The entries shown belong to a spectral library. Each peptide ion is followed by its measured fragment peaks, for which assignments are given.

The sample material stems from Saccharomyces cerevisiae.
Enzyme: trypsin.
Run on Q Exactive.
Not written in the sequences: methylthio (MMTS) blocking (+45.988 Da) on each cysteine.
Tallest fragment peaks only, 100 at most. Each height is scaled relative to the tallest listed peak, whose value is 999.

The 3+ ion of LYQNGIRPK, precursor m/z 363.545
84.045 114 Imm-Q-NH3
84.076 13
84.081 238 Imm-K-NH3
86.097 999 Imm-L/I
87.056 44 Imm-N
88.040 33
97.478 15
100.076 11
101.071 55 Imm-Q
102.055 39
104.053 14
107.049 14
110.071 118
112.087 44 Imm-R-NH3
115.086 14
116.070 16
119.049 13
120.081 131
129.102 294 y1-H2O+
130.086 82 y1-NH3+
136.075 741 Imm-Y
143.117 278 int(GI-CO)
146.060 16
147.044 26
147.112 182 y1+
152.070 37
158.092 31
159.100 39
167.080 27
171.112 38 int(GI)
173.128 104
175.118 163
181.060 12
181.096 95
183.112 14
186.123 13
187.143 54
189.086 16
197.127 14
201.123 38
204.134 29
207.112 100
209.103 13
209.127 14
215.139 16
223.107 14
226.081 16
226.118 14
226.155 13 y2-H2O+
232.139 15
235.107 37
244.165 58 y2+
248.158 13
249.159 169 a2+
251.047 48
254.149 36
258.143 15
260.195 30
268.637 30
275.101 25
277.155 31 b2+
288.655 36
292.128 59 int(YQ)
302.652 36
303.177 14
312.177 11
343.135 29
359.240 12
375.199 26
389.220 15
389.712 60
397.736 90
398.227 139 y7-NH3++
399.208 50
400.267 63 y3+
401.214 56
414.207 14
424.668 30
441.256 13 int(NGIR)
450.244 15
460.185 43
470.751 14
474.268 37
482.259 12
487.297 54
488.273 31 y8++
513.349 13 y4+
524.272 38
536.266 67
552.289 13
563.300 27
570.373 85 y5+
571.369 14
611.306 14
613.292 14
628.293 26
667.378 13
684.414 201 y6+
685.263 96
795.441 37 y7-NH3+
Estimated confidence: 0.99

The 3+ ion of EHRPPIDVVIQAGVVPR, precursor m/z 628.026
130.086 40
136.075 301
143.117 34
147.112 83
159.091 36
160.079 23
169.133 51 int(VP-CO)
175.086 21
175.118 108 y1+
178.086 22
183.148 23 int(PI-CO)
185.164 67
187.144 376
197.128 60 int(VP)
199.107 45
211.143 37 int(PI)
212.139 21
215.138 84
223.107 48
225.123 35
227.102 55
228.133 56 int(AGV)
242.149 164 int(IQ)
246.180 21
249.097 50 b2-H2O+
255.145 195 y2-NH3+
256.145 56
267.109 39 b2+
272.171 247 y2+
278.113 47
286.158 39
311.171 42
319.210 37
327.201 41 int(AGVV)
339.166 50
343.233 69
354.710 120
371.239 153 y3+
405.195 44 b3-H2O+
414.210 287 b7-H2O++
423.216 401
457.244 34
458.752 58
463.744 136 b8-H2O++
470.304 93 y4+
472.750 529 b8++
478.242 65
480.170 38
500.353 42
503.752 43
508.286 58
513.277 23 b9-H2O++
514.293 37
522.284 297 b9++
527.328 818 y5+
578.823 86 b10++
579.323 97 b10++ isotope
598.365 999 y6+
630.332 47
637.411 57
642.853 22 b11++
678.378 72 b12++
681.340 46
708.416 66
709.401 217 y7-NH3+
716.379 53
719.363 58
726.424 841 y7+
729.406 46
730.406 46
750.504 42
769.426 23
780.406 61
781.426 43
789.966 68
790.479 36
799.440 62
804.462 37
827.413 193 b7-H2O+
839.507 606 y8+
845.423 521 b7+
854.001 106
882.475 55
898.414 23
909.444 44
914.524 33
926.490 100 b8-H2O+
927.477 50
938.578 181 y9+
944.492 502 b8+
1015.570 143 a9+
1016.560 70
1025.547 89 b9-H2O+
1043.561 509 b9+
1067.621 62
1128.666 75
1138.620 36
1152.671 41 y11+
1156.654 142 b10+
1157.642 93
Estimated confidence: 0.99

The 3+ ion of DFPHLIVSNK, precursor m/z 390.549
82.633 15
84.045 182
84.081 189 Imm-K-NH3
86.097 812 Imm-L/I
87.056 55 Imm-N
88.039 57 a1+
91.055 24
101.071 74
102.055 29
110.071 239 Imm-H
112.087 16
120.081 780 Imm-F
129.102 485 y1-H2O+
130.064 103
130.086 122 y1-NH3+
136.075 101
138.066 16
147.112 166 y1+
149.022 92
157.096 22
162.102 21
166.060 196
172.075 63
175.086 272
175.118 146
185.164 144 int(IV-CO)
187.107 20 int(VS)
190.085 102
199.178 22 int(LI-CO)
207.123 100
209.127 44
213.158 17 int(IV)
217.096 112
218.080 31
223.155 31 int(HL-CO)
225.097 25
226.118 73
227.174 18 int(LI)
233.165 46
235.107 999 a2+
242.635 22
244.128 53 y2-NH3+
251.150 122 int(HL)
252.108 128
254.148 80
261.155 109 y2+
263.100 32 b2+
282.164 18
285.134 26
288.167 25
294.181 18
313.169 76
330.175 19 y3-H2O+
334.148 18
343.686 20
348.185 256 y3+
351.176 65
364.230 18 int(HLI)
381.213 22
392.227 24
399.176 107
405.745 201 y7++
408.208 27
410.736 52
428.259 114
433.291 18
447.254 236 y4+
452.224 23
454.267 103 y8++
461.283 56 int(PHLI)
463.296 20
498.243 59
512.259 26 b9++
528.284 24
560.341 234 y5+
562.323 22
575.249 19
575.328 125
592.280 21 b5-H2O+
611.321 23
623.335 25
625.331 66
673.420 265 y6+
675.405 19
686.348 19
699.333 26
704.368 129
797.386 34
810.475 83 y7+
815.398 84
832.424 58
Estimated confidence: 0.99

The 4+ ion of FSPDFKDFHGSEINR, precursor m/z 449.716
129.093 24
129.102 463
130.064 27
130.086 75
131.081 22
136.075 199
141.065 93
143.117 24
147.112 192
157.097 96
157.133 24
158.092 27 y1-NH3+
159.076 44
159.091 43
162.090 205
173.092 32
175.118 231 y1+
177.102 30
185.091 190
185.129 23
185.164 115
187.071 29
187.144 40
197.127 25
199.180 129
201.087 26
201.122 37
205.096 38
207.112 395 a2+
213.086 332
213.159 26
215.140 29
226.118 48
227.102 24
229.117 25
233.164 34
235.107 201 b2+
259.140 38
260.196 23
268.107 24
276.167 40
282.107 28 int(SPD-H2O)
284.169 46
285.132 108
289.161 24 y2+
300.118 108 int(SPD)
300.151 30
310.102 32
320.121 26
329.156 26
333.178 22
361.024 46
362.023 36
363.023 104
389.250 35
391.197 41 int(DFK)
402.245 107 y3+
406.702 112 y7++
416.285 25
430.208 33
444.205 44 int(SEIN)
460.288 198
480.237 113 y8++
487.223 90
506.220 33 int(DFKD)
509.280 89
515.330 43
521.272 24
522.271 32
528.256 37 int(KDFH)
531.287 80 y4+
537.753 76 y9++
550.591 25
574.372 25
600.304 83 y5-H2O+
601.796 94 y10++
603.269 32
618.317 165 y5+
656.350 122
657.338 39
658.324 45
666.332 26 y11-H2O++
667.326 38
671.341 39
674.391 92
675.336 999 y6+
675.445 38
675.827 37
685.337 45
732.842 129 y12++
754.379 47
755.390 103
790.358 33
803.418 37
812.395 139 y7+
959.468 82 y8+
1074.482 71 y9+
Estimated confidence: 0.99

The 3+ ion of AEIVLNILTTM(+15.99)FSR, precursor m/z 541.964
120.081 436 Imm-F
129.102 188
136.075 197
141.102 156
143.118 153
147.113 92
155.081 92
157.132 46
169.097 222
169.133 899
171.113 79
171.149 85
173.092 288 a2+
175.119 91 y1+
185.164 184
187.143 384
197.129 288
199.144 49
200.140 181
201.086 485 b2+
201.103 65
201.123 170
202.087 49 b2+ isotope
213.159 227
219.148 89
228.133 371
243.133 51
244.165 45
270.180 60
282.179 87
284.170 158
314.171 264 b3+
327.202 204 int(VLN)
341.217 69 int(LNI)
409.220 188 y3+
413.238 64 b4+
428.256 58
440.287 84 int(IVLN)
443.741 367
447.233 55
492.251 75
556.256 65 y4+
593.304 163 y5-CH4SO+
603.311 64
605.304 165
640.367 155 b6+
657.300 184 y5+
658.319 57
694.349 634 y6-CH4SO+
718.389 235
740.368 78
753.456 59 b7+
758.349 580 y6+
789.423 212
807.437 359 y7-CH4SO+
867.417 216
871.434 248 y7+
886.475 999
920.507 59
Estimated confidence: 0.99